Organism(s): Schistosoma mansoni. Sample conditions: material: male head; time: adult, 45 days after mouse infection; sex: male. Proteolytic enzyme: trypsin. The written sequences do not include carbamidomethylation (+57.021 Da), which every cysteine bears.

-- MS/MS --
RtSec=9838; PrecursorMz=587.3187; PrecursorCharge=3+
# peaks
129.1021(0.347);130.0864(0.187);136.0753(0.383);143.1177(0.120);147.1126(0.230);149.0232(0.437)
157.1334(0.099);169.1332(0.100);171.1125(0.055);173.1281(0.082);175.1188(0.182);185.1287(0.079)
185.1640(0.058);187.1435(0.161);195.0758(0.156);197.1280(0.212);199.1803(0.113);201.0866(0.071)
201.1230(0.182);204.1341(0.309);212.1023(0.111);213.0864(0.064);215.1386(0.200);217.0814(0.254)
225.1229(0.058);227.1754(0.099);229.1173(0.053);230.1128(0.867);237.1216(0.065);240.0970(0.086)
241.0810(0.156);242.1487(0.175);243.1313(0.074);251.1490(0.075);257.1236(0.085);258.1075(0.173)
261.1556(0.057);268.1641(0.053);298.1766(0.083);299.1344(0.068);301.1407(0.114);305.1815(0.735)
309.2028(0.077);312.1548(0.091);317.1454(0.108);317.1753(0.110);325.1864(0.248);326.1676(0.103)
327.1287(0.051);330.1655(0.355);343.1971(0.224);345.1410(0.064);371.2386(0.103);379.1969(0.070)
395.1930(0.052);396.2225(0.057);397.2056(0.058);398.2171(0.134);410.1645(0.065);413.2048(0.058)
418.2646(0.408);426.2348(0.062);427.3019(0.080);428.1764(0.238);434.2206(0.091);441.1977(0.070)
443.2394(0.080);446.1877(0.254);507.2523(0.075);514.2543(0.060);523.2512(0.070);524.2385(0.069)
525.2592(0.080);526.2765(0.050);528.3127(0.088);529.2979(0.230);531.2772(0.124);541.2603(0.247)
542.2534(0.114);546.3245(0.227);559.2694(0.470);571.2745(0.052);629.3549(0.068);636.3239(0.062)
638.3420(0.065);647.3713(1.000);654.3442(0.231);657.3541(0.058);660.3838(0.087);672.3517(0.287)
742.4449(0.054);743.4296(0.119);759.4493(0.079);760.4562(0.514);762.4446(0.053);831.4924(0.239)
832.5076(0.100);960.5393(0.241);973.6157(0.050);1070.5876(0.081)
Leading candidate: TQSELLQEALTQITGK - 0.99
Modified residues: none
Formula: C75H130N20O28
Monoisotopic mass: 1758.9363 Da
Precursor error: -1.2 ppm
Matched intensity: 70%
Cleavages seen: 14 of 15
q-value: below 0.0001
Species: Schistosoma mansoni
Precursor neutral mass: 1758.934 Da
Stretches of unproven order: T1-Q2
Ions assigned:
129.1021,y1-H2O
130.0864,y1-NH3
147.1126,y1
157.1334,internal AL-CO
185.1287,internal AL
187.1435,internal LT-CO
197.1280,internal LT-H2O
199.1803,internal LL-CO
201.0866,internal EA
201.1230,y4-NH3^2+
204.1341,y2
212.1023,b2-H2O
213.0864,b2-NH3
215.1386,internal LT
217.0814,internal SE
225.1229,internal EL-H2O
227.1754,internal LL
230.1128,b2
240.0970,internal QE-H2O
242.1487,internal LQ
243.1313,internal EL
258.1075,internal QE
299.1344,b3-H2O
305.1815,y3
312.1548,internal SEL-H2O
317.1454,b3
325.1864,internal LTQ-H2O
327.1287,internal QSE-H2O
330.1655,internal SEL
343.1971,internal LTQ
345.1410,internal QSE
418.2646,y4
428.1764,b4-H2O
446.1877,b4
528.3127,y5-H2O
529.2979,y5-NH3
531.2772,a5
541.2603,b5-H2O
546.3245,y5
559.2694,b5
629.3549,y6-H2O
647.3713,y6
654.3442,b6-H2O
672.3517,b6
742.4449,y7-H2O
743.4296,y7-NH3
760.4562,y7
831.4924,y8
960.5393,y9
1070.5876,y10-H2O